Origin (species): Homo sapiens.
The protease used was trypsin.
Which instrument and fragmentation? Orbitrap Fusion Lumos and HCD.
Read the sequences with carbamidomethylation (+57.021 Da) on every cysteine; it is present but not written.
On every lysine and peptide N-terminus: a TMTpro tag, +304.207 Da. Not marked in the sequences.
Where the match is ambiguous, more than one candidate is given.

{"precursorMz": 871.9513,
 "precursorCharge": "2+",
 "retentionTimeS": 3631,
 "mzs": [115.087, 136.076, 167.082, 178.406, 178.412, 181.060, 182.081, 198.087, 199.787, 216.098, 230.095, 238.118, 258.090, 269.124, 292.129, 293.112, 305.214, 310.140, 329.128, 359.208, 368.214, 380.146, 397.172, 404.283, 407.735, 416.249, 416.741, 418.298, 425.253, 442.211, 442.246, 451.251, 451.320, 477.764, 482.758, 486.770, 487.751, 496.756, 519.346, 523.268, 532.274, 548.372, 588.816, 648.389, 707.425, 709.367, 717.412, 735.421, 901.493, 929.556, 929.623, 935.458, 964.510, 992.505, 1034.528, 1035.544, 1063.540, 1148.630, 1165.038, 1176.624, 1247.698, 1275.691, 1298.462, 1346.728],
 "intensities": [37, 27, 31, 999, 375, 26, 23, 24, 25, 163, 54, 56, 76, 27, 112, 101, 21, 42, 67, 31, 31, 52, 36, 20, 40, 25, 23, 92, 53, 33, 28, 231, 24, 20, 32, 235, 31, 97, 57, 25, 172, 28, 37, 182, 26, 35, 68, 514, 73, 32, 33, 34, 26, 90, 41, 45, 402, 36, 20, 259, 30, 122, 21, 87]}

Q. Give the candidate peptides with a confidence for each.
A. {"LTESPCALVASQY": "secure"}

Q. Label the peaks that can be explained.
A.
imm(Y) 136.08
y1 182.08
y2-H2O 292.13
y2-NH3 293.11
whole tag 305.21
y2 310.14
PCA internal 329.13
y3-NH3 380.15
y3 397.17
b1 418.30
PCAL internal 442.21
b2 519.35
b3 648.39
a4 707.43
b4-H2O 717.41
b4 735.42
a6 964.51
b6 992.51
a7 1035.54
b7 1063.54
a8 1148.63
b8 1176.62
a9 1247.70
b9 1275.69
b10 1346.73

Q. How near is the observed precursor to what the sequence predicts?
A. We calculate m/z 871.9513, so the error is 0.0 ppm.